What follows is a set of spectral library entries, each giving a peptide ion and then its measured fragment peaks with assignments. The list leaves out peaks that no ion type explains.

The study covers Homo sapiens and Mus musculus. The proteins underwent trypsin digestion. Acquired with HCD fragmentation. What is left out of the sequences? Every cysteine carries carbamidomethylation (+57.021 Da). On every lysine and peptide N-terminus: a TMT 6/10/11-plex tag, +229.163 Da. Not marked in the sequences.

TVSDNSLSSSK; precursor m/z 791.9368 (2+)
230.1698 / 100 "intact tag",
303.2224 / 16 "a1",
331.2180 / 47 "b1",
376.2756 / 27 "y1",
402.2921 / 10 "a2",
412.2736 / 5 "b2-H2O",
430.2858 / 24 "b2",
463.3068 / 18 "y2",
517.3165 / 8 "b3",
550.3397 / 20 "y3",
632.3448 / 43 "b4",
637.3713 / 30 "y4",
732.4444 / 3 "y5-H2O",
746.3843 / 14 "b5",
750.4555 / 10 "y5",
782.9310 / 17 "precursor-H2O^2",
805.4257 / 9 "a6",
833.4200 / 22 "b6",
918.5037 / 4 "a7",
946.4984 / 9 "b7",
951.5316 / 22 "y7",
1033.5424 / 7 "b8",
1102.5640 / 4 "b9-H2O",
1120.5662 / 5 "b9",
1153.5906 / 21 "y9",
1189.5834 / 4 "b10-H2O",
1252.6532 / 10 "y10"
Est. probability: 99%

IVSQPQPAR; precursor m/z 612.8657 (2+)
112.0868 / 2 "imm. R-NH3",
141.1023 / 5 "PA-CO internal",
158.0925 / 5 "y1-NH3",
169.0972 / 11 "PA internal",
175.1190 / 36 "y1",
198.1239 / 4 "QP-CO internal",
216.0981 / 3 "SQ internal",
226.1189 / 24 "QP internal",
229.1298 / 9 "y2-NH3",
230.1703 / 100 "intact tag",
297.1567 / 4 "QPA internal",
315.1681 / 2 "VSQ internal",
315.2599 / 34 "a1",
326.1830 / 56 "y3-NH3",
343.2091 / 18 "y3",
343.2551 / 44 "b1",
394.2097 / 5 "PQPA internal",
414.3284 / 5 "a2",
442.3236 / 26 "b2",
454.2426 / 2 "y4-NH3",
501.3608 / 2 "a3",
511.3447 / 9 "b3-H2O",
529.3559 / 24 "b3",
551.2948 / 14 "y5-NH3",
568.3209 / 23 "y5",
603.8594 / 3 "precursor-H2O^2",
604.3549 / 5 "precursor-NH3^2",
629.4191 / 13 "a4",
639.4037 / 11 "b4-H2O",
657.4140 / 49 "b4",
679.3552 / 3 "y6-NH3",
696.3786 / 4 "y6",
783.4115 / 19 "y7"
Est. probability: 99%

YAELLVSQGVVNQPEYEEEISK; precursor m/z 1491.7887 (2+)
227.1021 / 5 "PE internal",
230.1698 / 60 "intact tag",
243.1086 / 3 "NQ internal",
273.1192 / 3 "SQG internal",
293.1130 / 3 "EY internal",
314.1713 / 3 "AEL internal",
365.2385 / 12 "a1",
372.1860 / 5 "VSQG internal",
376.2751 / 23 "y1",
390.1659 / 4 "PEY internal",
393.2333 / 31 "b1",
436.2750 / 8 "a2",
463.3072 / 41 "y2",
464.2712 / 23 "b2",
519.2108 / 5 "PEYE internal",
565.3183 / 14 "a3",
576.3907 / 26 "y3",
593.3127 / 94 "b3",
648.2529 / 4 "PEYEE internal",
678.4006 / 12 "a4",
687.4200 / 3 "y4-H2O",
705.4296 / 20 "y4",
706.3975 / 96 "b4",
777.2923 / 9 "PEYEEE internal",
791.4850 / 11 "a5",
816.4695 / 3 "y5-H2O",
819.4791 / 100 "b5",
834.4744 / 17 "y5",
890.5510 / 6 "a6",
918.5470 / 53 "b6",
963.5149 / 11 "y6",
987.5660 / 7 "b7-H2O",
1005.5799 / 17 "b7",
1115.6262 / 9 "b8-H2O",
1126.5797 / 13 "y7",
1133.6393 / 7 "b8",
1190.6578 / 18 "b9",
1261.7356 / 4 "a10",
1289.7234 / 10 "b10",
1290.7280 / 12 "b10 M+1",
1334.6593 / 4 "y9-H2O",
1352.6724 / 42 "y9",
1388.7903 / 6 "b11",
1463.7164 / 6 "y10-NH3",
1480.7413 / 3 "y10",
1502.8263 / 5 "b12",
1577.7509 / 3 "y11-NH3",
1594.7634 / 9 "y11",
1595.7800 / 9 "y11 M+1",
1630.8926 / 3 "b13",
1631.9050 / 5 "b13 M+1",
1693.8364 / 5 "y12",
1694.8502 / 7 "y12 M+1",
1849.9189 / 4 "y14"
Est. probability: 99%